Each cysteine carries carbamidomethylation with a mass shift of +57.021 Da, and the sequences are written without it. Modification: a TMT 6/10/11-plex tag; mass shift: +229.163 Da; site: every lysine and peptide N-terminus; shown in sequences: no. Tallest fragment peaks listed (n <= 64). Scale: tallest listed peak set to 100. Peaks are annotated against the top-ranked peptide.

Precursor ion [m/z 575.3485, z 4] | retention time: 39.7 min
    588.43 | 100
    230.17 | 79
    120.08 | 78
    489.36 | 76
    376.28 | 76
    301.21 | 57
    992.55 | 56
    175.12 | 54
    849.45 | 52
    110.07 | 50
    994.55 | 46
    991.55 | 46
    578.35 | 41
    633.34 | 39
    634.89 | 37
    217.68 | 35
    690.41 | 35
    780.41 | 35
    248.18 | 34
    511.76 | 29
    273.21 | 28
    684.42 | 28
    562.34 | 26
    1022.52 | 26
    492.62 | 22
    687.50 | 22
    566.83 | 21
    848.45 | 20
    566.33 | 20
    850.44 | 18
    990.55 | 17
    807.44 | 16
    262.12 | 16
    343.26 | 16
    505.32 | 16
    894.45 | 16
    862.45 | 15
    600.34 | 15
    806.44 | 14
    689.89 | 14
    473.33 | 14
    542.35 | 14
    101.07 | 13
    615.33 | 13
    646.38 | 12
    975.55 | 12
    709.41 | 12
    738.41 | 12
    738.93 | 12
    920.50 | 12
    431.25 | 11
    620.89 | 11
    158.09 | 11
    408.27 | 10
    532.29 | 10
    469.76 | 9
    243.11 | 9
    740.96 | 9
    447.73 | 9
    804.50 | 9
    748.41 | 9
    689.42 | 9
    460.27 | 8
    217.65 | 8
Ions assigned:
y1 +K	376.28
y2 +E	505.32
y3 +G	562.34
y4 +Q	690.41
b3 2+ +DLK	408.27
b6 2+ +PEN	578.35
b7 2+ +I	634.89
b8 2+ +V	684.42
b9 2+ +L	740.96
imm. Q	101.07
tag ion	230.17
Putative peptide: DLKPENIVLQQGEK - 0.99
Error: +3.7 ppm
Explained intensity: 22%
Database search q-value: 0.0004

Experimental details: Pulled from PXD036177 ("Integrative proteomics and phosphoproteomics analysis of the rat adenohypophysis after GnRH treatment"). Species sampled: Rattus norvegicus. The sample: material: adenohypophysis; multiplexed conditions: negative control and GnRH (gonadorelin) treated. Proteolytic enzyme: trypsin. These are HCD spectra acquired on Q Exactive HF.